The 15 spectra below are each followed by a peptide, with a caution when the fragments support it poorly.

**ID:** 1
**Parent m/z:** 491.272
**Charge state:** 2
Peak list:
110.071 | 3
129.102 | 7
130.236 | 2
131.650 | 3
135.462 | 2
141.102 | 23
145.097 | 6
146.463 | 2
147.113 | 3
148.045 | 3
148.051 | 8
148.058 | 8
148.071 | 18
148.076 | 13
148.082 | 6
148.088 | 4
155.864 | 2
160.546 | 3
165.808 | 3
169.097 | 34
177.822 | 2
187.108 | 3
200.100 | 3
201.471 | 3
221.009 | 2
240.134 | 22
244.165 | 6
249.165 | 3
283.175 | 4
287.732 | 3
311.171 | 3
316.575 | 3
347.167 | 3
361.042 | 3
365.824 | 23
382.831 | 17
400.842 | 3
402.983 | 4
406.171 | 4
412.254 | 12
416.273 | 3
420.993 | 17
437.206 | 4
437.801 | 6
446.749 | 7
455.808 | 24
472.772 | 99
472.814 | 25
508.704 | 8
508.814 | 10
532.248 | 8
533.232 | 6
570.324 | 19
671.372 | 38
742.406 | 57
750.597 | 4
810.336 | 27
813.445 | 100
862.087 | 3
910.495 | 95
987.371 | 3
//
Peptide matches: no peptide assigned

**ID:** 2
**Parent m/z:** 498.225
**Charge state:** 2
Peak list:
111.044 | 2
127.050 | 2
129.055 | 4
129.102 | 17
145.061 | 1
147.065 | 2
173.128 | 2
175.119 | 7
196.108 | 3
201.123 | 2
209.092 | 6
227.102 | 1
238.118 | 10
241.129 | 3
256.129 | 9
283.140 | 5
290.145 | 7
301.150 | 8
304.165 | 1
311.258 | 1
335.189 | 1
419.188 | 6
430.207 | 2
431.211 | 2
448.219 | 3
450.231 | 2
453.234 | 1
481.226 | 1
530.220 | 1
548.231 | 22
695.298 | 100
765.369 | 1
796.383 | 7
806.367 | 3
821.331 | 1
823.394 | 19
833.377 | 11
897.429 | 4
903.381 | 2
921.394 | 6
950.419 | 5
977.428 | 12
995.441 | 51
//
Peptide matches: {"[+57.0215]-DKFEEDR": "medium", "D[+57.0215]KFEEDR": "very low"}
These differ only in where the modification sits.
What each peak is, taking the likeliest candidate: a1 145.061; y1 175.119; b2-H2O 283.140; y2 290.145; b2 301.150; y3 419.188; b3-H2O 430.207; b3 448.219; y4-H2O 530.220; y4 548.231; y5 695.298; y6-NH3 806.367; b6 821.331; y6 823.394; precursor 995.441

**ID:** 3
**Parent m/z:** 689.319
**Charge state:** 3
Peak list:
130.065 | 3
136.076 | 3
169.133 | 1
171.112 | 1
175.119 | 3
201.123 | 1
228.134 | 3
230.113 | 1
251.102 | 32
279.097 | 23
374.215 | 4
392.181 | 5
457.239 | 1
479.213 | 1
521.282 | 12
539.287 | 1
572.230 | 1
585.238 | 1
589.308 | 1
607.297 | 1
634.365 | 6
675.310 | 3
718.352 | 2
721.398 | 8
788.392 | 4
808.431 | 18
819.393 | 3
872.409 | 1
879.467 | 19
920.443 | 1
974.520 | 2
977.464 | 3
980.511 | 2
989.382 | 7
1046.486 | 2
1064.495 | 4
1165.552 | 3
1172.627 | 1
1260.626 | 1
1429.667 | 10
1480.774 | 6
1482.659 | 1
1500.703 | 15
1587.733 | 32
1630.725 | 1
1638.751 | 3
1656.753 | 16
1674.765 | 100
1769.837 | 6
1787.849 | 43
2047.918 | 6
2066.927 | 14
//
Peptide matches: {"DYLSSATDNPTASSLFAQR + a sodium ion in place of a proton (+21.982 Da) (site open)": "fairly high"}
What each peak is: imm Y 136.076; y1 175.119; LS internal 201.123; a2 251.102; b2 279.097; y3 374.215; b3 392.181; b4 479.213; y4 521.282; y10^2 539.287; y5 634.365; y6 721.398; y7 808.431; y8 879.467; y9 980.511; b9 989.382; y13 1429.667; y14 1500.703; y15 1587.733; y16-H2O 1656.753; y16 1674.765; y17-H2O 1769.837; y17 1787.849

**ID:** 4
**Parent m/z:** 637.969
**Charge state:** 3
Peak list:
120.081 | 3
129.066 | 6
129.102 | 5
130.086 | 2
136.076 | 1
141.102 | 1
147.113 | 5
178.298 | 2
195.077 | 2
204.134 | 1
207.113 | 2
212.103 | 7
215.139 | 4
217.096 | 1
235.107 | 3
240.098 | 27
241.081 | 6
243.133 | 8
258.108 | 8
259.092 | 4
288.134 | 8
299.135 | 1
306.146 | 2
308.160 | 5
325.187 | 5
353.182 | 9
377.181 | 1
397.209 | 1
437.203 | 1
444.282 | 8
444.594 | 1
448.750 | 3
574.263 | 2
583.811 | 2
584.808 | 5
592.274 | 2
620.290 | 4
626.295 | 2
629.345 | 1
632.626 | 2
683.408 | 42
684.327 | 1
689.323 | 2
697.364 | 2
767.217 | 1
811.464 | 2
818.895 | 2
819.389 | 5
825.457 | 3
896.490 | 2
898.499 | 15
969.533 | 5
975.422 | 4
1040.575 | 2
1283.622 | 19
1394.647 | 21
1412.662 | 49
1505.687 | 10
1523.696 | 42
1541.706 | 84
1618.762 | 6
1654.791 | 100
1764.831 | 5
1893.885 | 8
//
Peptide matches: {"EQLEEEEEAKH[+57.0215]NLEK": "low", "EQLEEEEEAKHNLE[+57.0215]K": "very low"}
These differ only in where the modification sits.
What each peak is, taking the likeliest candidate: y1-H2O 129.102; y1-NH3 130.086; y1 147.113; LE-CO internal 215.139; b2-H2O 240.098; b2-NH3 241.081; LE internal 243.133; b2 258.108; EE internal 259.092; b3-H2O 353.182; y7^2 448.750; y5 697.364; y13-H2O^2 818.895; y13-NH3^2 819.389; y6 825.457; y7 896.490; y10 1283.622; y11-H2O 1394.647; y11 1412.662; y12-H2O 1523.696; y12 1541.706; y13 1654.791; y14-H2O 1764.831

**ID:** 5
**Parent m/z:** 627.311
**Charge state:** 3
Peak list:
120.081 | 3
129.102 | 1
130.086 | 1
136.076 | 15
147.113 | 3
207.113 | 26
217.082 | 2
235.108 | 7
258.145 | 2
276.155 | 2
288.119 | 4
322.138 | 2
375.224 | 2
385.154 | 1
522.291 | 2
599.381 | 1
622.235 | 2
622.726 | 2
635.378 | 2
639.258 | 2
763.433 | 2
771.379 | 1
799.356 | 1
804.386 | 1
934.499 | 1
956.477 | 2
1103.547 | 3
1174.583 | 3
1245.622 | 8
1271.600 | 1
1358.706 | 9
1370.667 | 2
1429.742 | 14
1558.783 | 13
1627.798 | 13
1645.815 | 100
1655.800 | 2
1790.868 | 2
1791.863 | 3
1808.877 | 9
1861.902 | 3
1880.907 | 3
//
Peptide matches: not identified

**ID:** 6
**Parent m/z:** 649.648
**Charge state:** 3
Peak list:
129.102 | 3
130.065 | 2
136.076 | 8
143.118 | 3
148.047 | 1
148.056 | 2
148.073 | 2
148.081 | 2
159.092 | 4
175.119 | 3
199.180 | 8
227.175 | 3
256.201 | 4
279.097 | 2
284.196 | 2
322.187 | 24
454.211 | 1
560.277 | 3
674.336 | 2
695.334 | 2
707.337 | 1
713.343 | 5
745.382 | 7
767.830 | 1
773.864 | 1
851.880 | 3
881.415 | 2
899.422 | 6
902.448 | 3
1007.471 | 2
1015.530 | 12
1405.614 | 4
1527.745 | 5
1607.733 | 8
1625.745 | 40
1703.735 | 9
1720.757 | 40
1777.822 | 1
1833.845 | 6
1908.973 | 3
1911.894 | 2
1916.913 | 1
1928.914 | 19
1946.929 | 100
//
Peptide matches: unidentified

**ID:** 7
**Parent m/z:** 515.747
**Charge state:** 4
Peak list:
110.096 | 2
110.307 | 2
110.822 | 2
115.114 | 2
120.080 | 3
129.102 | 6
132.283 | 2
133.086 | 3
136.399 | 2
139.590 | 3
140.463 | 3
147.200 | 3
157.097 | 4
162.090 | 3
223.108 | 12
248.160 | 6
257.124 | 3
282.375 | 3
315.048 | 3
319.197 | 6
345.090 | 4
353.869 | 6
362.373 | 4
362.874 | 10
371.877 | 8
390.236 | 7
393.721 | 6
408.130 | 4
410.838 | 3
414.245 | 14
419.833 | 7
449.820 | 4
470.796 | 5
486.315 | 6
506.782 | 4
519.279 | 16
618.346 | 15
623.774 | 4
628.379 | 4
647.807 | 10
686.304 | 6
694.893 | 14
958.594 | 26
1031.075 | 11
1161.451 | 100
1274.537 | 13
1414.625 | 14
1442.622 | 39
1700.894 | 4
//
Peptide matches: {"LVSQDNFGFDLPAVEAATK, carrying a calcium ion in place of two protons (+37.947 Da) at an undetermined site": "low"}
What each peak is: imm F 120.080; y1-H2O 129.102; y2 248.160; y3 319.197; y4 390.236; y8^2 393.721; y5 519.279; y6 618.346; b10 1161.451; b11 1274.537; a13 1414.625; b13 1442.622

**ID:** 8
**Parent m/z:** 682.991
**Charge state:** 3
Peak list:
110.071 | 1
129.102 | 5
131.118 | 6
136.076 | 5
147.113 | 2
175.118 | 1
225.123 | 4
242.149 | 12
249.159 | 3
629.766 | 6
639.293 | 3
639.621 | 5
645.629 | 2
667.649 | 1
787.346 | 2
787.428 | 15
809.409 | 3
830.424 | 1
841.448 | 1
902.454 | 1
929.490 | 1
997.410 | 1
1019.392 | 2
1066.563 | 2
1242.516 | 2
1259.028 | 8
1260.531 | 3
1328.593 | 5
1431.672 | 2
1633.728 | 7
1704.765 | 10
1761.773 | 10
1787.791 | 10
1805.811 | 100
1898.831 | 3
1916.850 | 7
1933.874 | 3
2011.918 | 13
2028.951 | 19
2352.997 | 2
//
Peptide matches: {"LQTASDESYKDPTNIQSK plus a sodium ion in place of a proton (+21.982 Da), site not determined": "low"}
What each peak is: y1-H2O 129.102; imm Y 136.076; y1 147.113; b2-NH3 225.123; b2 242.149; y7 787.428; y8 902.454; b11-H2O 1242.516; b11 1260.531; y12 1431.672; y14 1633.728; y15 1704.765; y16-H2O 1787.791; y16 1805.811; y17-NH3 1916.850; y17 1933.874

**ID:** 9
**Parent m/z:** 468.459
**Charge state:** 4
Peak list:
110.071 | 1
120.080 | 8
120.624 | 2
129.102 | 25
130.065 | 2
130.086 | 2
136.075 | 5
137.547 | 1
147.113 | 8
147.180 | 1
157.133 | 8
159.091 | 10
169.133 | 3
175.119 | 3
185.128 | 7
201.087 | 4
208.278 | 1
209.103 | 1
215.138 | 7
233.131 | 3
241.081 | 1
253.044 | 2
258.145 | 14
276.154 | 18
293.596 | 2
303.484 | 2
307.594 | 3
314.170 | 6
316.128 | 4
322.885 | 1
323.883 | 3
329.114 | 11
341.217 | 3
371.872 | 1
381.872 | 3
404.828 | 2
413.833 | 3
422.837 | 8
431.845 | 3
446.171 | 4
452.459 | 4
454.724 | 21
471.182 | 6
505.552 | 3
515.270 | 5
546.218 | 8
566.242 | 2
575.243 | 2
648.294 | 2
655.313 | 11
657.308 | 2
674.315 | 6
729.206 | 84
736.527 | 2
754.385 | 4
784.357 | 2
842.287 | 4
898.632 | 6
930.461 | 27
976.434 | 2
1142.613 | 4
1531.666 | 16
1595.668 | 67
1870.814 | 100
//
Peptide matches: {"M[+15.9949]LDAEDIVNTARPDEK + a calcium ion in place of two protons (+37.947 Da) (site open)": "low"}
What each peak is: y1-H2O 129.102; y1-NH3 130.086; y1 147.113; AE internal 201.087; a2 233.131; y2-H2O 258.145; y2 276.154; precursor-CH4SO^4 452.459; y9^2 515.270; y11^2 648.294; b6 729.206; b7 842.287; y8 930.461; y10 1142.613; b14-CH4SO 1531.666; b14 1595.668; precursor 1870.814

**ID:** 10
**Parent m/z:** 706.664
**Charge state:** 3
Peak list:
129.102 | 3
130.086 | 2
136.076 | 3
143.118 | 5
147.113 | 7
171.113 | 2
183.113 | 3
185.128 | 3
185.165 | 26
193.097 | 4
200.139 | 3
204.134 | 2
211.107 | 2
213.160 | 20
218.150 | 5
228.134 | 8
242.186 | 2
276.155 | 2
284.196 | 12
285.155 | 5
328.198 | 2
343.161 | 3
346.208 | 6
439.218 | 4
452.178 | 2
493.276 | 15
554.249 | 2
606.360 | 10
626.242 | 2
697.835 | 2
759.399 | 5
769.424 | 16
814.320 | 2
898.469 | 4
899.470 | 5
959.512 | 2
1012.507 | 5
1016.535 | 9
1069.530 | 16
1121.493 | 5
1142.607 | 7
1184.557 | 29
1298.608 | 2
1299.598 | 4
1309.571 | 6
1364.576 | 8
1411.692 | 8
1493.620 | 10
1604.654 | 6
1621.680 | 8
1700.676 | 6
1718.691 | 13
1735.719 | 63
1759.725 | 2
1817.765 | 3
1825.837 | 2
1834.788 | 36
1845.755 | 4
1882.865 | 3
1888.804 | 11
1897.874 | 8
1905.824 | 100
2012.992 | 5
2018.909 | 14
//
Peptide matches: {"VLAVNQENEH[+57.0215]LMEDYEK": "low", "VLAVNQENEHLM[+57.0215]EDYEK": "very low"}
These differ only in where the modification sits.
What each peak is, taking the likeliest candidate: y1-H2O 129.102; y1-NH3 130.086; imm Y 136.076; AV-CO internal 143.118; y1 147.113; AV internal 171.113; LA internal 185.128; a2 185.165; y3-H2O^2 211.107; b2 213.160; y2 276.155; b3 284.196; AVN internal 285.155; y3 439.218; y4 554.249; y6 814.320; y8 1121.493; y10 1364.576; y11 1493.620; y12-NH3 1604.654; y12 1621.680; y13-NH3 1718.691; y13 1735.719; y14-NH3 1817.765; y14 1834.788; y15-NH3 1888.804; y15 1905.824; y16 2018.909

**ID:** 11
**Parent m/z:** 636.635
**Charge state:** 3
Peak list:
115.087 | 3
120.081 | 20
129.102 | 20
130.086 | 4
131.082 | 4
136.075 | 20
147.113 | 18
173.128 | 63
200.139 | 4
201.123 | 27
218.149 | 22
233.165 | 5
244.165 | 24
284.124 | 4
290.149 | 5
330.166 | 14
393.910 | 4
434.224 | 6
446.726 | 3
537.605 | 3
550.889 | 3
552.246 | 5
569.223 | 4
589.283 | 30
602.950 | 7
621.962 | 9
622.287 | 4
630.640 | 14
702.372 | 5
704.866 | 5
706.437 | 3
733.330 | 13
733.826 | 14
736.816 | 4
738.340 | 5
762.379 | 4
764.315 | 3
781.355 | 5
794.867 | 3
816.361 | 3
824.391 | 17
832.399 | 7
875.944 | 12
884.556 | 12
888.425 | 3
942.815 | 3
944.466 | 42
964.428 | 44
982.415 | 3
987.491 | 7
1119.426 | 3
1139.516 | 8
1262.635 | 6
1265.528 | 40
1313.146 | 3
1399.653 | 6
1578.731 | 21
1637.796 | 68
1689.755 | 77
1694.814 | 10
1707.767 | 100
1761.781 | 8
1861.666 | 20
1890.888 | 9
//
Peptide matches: {"TVELSIPADPANLDSEAK, carrying a calcium ion in place of two protons (+37.947 Da) at an undetermined site": "low"}
What each peak is: y1-H2O 129.102; y1-NH3 130.086; y1 147.113; a2 173.128; y2-H2O 200.139; b2 201.123; y2 218.149; b3 330.166; y4 434.224; y17^3 602.950; y14^2 733.330; y14^2 iso1 733.826; y15-NH3^2 781.355; y9 944.466; b9 964.428; y12 1265.528; y15 1578.731; y16-H2O 1689.755; y16 1707.767; b17 1761.781

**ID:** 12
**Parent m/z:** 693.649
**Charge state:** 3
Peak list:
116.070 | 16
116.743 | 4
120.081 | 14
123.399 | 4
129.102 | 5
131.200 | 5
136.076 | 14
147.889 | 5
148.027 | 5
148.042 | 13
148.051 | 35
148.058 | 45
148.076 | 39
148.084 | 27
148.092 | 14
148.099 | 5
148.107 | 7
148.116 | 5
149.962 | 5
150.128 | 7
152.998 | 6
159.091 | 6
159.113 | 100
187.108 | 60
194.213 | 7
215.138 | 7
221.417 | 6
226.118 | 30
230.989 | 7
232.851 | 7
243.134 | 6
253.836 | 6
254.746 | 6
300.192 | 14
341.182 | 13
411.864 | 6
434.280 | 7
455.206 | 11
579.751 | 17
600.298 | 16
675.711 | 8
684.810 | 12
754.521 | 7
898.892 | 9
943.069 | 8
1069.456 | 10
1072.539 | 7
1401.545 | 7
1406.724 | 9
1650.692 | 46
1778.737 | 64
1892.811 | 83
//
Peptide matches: {"SVLEDFFTATEGQYQPQP, carrying a sodium ion in place of a proton (+21.982 Da) at an undetermined site": "low"}
What each peak is: y1 116.070; imm F 120.081; imm Y 136.076; a2 159.113; b2 187.108; LE-CO internal 215.138; y2-H2O 226.118; LE internal 243.134; b3 300.192; y3 341.182; y9 1069.456; y14 1650.692

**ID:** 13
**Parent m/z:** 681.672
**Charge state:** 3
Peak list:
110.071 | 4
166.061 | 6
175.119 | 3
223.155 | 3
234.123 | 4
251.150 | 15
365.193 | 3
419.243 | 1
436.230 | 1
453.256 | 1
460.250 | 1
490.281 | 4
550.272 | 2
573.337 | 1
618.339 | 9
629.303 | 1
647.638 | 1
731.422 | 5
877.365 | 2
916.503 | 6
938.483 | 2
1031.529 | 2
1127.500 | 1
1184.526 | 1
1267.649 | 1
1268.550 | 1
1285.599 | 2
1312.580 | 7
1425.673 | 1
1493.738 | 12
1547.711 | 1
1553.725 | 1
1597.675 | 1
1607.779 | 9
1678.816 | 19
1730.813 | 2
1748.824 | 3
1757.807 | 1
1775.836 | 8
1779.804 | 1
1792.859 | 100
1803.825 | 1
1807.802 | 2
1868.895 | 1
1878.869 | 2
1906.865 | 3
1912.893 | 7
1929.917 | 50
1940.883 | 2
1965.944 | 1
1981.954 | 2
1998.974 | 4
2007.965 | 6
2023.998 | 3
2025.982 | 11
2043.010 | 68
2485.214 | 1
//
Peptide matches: {"IHNANPELTDGQIQAMLR with a sodium ion in place of a proton (+21.982 Da); the site is not settled": "fairly high"}
What each peak is: imm H 110.071; y1 175.119; a2 223.155; b2 251.150; b3 365.193; y3 419.243; b4 436.230; y4 490.281; b5 550.272; y5 618.339; y6 731.422; y8 916.503; y9 1031.529; b10 1127.500; b11 1184.526; b12 1312.580; b13 1425.673; y13 1493.738; b14 1553.725; y14 1607.779; y15 1678.816; y16-NH3 1775.836; y16 1792.859; b17 1868.895; y17-NH3 1912.893; y17 1929.917; precursor 2043.010

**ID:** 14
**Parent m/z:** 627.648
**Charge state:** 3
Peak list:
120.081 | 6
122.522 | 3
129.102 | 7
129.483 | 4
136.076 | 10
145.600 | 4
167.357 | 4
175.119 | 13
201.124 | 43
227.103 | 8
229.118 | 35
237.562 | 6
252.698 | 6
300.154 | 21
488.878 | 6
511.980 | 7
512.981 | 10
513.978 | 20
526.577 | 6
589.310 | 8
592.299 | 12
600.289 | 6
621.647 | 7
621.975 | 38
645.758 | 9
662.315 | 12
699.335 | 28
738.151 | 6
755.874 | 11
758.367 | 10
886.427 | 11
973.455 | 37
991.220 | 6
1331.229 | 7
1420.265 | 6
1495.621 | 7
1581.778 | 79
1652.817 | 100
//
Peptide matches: {"DLAALGDKVNSLGETAER + a sodium ion in place of a proton (+21.982 Da) (site open)": "low"}
What each peak is: y1 175.119; a2 201.124; b2 229.118; b3 300.154; y17^3 589.310; precursor-H2O^3 621.647; precursor-NH3^3 621.975; y6 662.315; y13^2 699.335; y14^2 755.874; y7-NH3 758.367; y15 1581.778; y16 1652.817

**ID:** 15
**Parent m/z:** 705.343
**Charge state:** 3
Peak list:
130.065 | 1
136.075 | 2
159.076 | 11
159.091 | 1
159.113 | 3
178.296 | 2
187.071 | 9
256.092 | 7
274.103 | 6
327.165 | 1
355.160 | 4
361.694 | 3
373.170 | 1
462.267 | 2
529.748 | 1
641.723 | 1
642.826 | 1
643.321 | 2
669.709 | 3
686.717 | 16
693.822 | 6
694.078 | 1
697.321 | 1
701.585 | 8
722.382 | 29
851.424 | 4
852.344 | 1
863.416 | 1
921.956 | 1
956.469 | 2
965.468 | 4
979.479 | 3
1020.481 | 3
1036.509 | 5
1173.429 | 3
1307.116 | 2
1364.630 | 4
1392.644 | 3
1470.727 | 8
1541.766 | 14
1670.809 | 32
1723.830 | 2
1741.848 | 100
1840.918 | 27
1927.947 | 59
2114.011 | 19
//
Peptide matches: no reliable match

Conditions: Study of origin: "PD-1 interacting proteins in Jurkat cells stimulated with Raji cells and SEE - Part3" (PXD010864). Sampled organism(s): Homo sapiens. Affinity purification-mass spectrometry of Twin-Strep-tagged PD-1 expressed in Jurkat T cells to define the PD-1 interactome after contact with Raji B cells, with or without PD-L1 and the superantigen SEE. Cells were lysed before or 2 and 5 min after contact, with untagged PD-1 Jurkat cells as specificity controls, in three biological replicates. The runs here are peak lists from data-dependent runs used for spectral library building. Protease for the digest: trypsin. Analysis was carried out on Orbitrap Fusion Lumos. These are deconvoluted peaks, so an ion of higher charge, the precursor included, can appear at its 1+ m/z.